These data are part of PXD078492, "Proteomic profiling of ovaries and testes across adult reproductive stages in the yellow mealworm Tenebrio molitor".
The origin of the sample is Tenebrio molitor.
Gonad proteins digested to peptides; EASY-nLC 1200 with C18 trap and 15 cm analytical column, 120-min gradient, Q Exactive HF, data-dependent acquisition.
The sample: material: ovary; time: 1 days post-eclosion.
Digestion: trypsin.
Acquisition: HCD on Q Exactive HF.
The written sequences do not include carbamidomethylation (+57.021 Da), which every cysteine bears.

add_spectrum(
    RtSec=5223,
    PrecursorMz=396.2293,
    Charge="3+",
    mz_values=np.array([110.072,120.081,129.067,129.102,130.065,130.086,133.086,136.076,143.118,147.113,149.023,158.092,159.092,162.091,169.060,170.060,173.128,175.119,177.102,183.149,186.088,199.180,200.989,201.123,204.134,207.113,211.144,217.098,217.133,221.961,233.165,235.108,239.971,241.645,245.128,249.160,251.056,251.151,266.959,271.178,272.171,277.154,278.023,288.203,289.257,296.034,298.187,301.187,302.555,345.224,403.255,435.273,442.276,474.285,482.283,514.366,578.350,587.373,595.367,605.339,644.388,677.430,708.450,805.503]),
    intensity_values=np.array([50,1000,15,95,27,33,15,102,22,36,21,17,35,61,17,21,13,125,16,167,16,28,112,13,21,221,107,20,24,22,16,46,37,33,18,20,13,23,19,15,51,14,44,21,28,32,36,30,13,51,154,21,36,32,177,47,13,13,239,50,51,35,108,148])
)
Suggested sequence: FSFPIIHAVR
Probability correct: 99%
Next best: -
Mods: none | Chemical formula: C58H87N15O12 | Error: +0.2 ppm | Explained intensity: 67% | Bonds covered: 7 of 9 | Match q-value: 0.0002 | Protein match: receptor protein-tyrosine kinase (GEV33_008181, A0A8J6LB32) | Location: 2473-2482 | Stretches of unproven order: F1-S2, A8-V9
Ion assignments: 110.07 [imm. H], 120.08 [imm. F], 158.09 [y1-NH3], 175.12 [y1], 183.15 [internal PI-CO], 207.11 [a2], 211.14 [internal PI], 217.10 [b2-H2O], 217.13 [internal FP-CO], 235.11 [b2], 241.65 [y4^2], 245.13 [internal FP], 251.15 [internal IH], 298.19 [y5^2], 345.22 [y3], 403.26 [y7^2], 435.27 [internal IIHA], 482.28 [y4], 595.37 [y5], 708.45 [y6], 805.50 [y7]